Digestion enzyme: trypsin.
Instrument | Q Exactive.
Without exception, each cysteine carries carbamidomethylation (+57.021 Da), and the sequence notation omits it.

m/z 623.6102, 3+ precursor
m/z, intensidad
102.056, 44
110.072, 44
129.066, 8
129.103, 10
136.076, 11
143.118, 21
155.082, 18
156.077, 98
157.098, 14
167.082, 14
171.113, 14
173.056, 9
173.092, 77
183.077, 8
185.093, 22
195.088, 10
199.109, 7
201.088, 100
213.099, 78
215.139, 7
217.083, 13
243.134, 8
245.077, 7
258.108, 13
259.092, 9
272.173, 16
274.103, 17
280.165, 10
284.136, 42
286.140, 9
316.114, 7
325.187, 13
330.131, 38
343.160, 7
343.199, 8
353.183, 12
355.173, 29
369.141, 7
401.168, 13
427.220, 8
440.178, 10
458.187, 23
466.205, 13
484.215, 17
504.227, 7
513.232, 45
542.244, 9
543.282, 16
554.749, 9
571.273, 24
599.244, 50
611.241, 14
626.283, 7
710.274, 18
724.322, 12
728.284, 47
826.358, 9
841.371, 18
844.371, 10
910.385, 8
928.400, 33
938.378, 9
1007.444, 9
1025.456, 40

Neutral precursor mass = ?
Subtract 1.00728 from the m/z and multiply the result by 3: 1867.809 Da.

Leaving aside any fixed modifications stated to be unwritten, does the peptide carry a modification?
Modifications to report: none.

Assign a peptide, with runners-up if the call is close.
AEEAGIGDTPSLEDEAAGH [99%]

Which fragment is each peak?
156.077,y1
213.099,y2
284.136,y3
355.173,y4
484.215,y5
599.244,y6
728.284,y7
841.371,y8
928.400,y9
1025.456,y10
513.232,y10^2+
201.088,b2
330.131,b3
401.168,b4
458.187,b5
571.273,b6
844.371,b9
195.088,y2-18
466.205,y5-18
710.274,y7-18
910.385,y9-18
1007.444,y10-18
504.227,y10-18^2+
554.749,y11-18^2+
183.077,b2-18
440.178,b5-18
826.358,b9-18
173.092,a2
543.282,a6
129.066,int. AG
143.118,int. GI-28
157.098,int. PS-28
167.082,int. PS-18
171.113,int. GI
173.056,int. GD
185.093,int. PS
199.109,int. TP
215.139,int. LE-28
217.083,int. DT
243.134,int. LE
245.077,int. ED
258.108,int. EAG
259.092,int. EE
274.103,int. GDT
286.140,int. IGD
316.114,int. DEA
343.160,int. GIGD
427.220,int. PSLE
542.244,int. PSLED
102.056,imm E
110.072,imm H

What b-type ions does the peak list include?
b2, b3, b4, b5, b6 and b9.